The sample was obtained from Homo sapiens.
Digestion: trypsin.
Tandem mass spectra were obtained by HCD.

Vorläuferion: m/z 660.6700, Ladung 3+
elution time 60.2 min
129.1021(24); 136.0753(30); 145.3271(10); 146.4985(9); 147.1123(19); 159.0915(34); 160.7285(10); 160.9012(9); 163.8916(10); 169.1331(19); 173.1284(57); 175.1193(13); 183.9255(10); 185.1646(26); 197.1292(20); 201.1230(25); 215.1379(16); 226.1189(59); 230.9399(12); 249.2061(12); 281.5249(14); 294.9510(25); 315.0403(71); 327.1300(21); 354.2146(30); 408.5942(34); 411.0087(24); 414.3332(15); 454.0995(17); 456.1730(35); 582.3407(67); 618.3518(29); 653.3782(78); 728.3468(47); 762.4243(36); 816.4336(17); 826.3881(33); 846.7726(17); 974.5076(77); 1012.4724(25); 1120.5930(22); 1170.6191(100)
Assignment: DPNEPQKPVSAYALFFR at M+1 (good, 90%)
Calculated monoisotopic mass: 1977.9949 Da
Neutral mass: 1978.988 Da (M+1 peak)
Order not shown by the fragments: D1-N3, P5-V9, S10-A11, L14-F16
Peaks accounted for: immonium Y at 136.0753, y_1 at 175.1193, b_3 at 327.1300, PQK internal at 354.2146, b_4 at 456.1730, y_4 at 582.3407, y_5 at 653.3782, y_13++ at 762.4243, y_6 at 816.4336, y_8 at 974.5076